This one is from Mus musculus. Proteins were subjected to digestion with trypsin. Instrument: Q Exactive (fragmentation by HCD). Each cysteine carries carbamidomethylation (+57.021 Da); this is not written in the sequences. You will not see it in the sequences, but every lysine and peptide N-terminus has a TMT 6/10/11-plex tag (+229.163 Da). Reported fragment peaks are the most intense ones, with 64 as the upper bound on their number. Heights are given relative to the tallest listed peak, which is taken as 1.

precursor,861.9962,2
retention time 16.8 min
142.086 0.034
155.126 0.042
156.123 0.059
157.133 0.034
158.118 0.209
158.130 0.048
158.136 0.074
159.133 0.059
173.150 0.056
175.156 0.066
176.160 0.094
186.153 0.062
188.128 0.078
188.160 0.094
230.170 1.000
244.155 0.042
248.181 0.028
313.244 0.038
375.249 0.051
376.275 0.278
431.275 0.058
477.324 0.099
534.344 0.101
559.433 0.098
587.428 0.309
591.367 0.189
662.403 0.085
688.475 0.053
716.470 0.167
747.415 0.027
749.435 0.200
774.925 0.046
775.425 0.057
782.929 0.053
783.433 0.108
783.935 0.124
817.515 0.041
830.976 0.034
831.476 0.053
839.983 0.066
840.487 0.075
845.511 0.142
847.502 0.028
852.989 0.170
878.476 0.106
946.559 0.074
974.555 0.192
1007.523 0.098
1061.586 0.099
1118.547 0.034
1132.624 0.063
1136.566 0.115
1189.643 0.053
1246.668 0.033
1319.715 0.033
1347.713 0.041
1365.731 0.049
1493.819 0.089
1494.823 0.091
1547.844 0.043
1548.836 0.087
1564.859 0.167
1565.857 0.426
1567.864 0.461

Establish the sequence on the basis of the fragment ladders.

For precursor m/z 861.9962 and charge 2+: neutral mass 1721.978 Da.

The y ladder begins at 19.018 (water plus a proton) and is read from the C-terminus:
y1 376.275: +357.257 = K(+229.16)
y2 477.324: +101.049 = T
y3 534.344: +57.020 = G
y4 591.367: +57.023 = G
y5 662.403: +71.036 = A
y6 749.435: +87.032 = S
y7 878.476: +129.041 = E
y8 1007.523: +129.047 = E
y9 1136.566: +129.043 = E
Subtract the last y ion from the whole peptide (MH+): 586.42 = K(+229.16) with the terminal +229.16

The b-ion series, read from the N-terminus, with a start of 1.007 (one proton):
b1 587.428: +586.421 = K(+229.16) with the terminal +229.16
b2 716.470: +129.042 = E
b3 845.511: +129.041 = E
b4 974.555: +129.044 = E
b5 1061.586: +87.031 = S
b6 1132.624: +71.038 = A
b7 1189.643: +57.019 = G
b8 1246.668: +57.025 = G
b9 1347.713: +101.045 = T
The whole peptide (MH+ - H2O) lies 357.26 above the last b ion, matching K(+229.16)

Peptide matched to the spectrum: KEEESAGGTK, computed mass 1721.977 Da.

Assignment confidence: 99%
Peaks accounted for:
y(1): 376.275
y(2): 477.324
y(3): 534.344
y(4): 591.367
y(5): 662.403
y(6): 749.435
y(7): 878.476
y(8): 1007.523
y(9): 1136.566
b(1): 587.428
b(2): 716.470
b(3): 845.511
b(4): 974.555
b(5): 1061.586
b(6): 1132.624
b(7): 1189.643
b(8): 1246.668
b(9): 1347.713
y(9)-H2O: 1118.547
a(1): 559.433
a(2): 688.475
a(3): 817.515
a(4): 946.559
a(9): 1319.715
p-H2O^2+: 852.989
intact tag: 230.170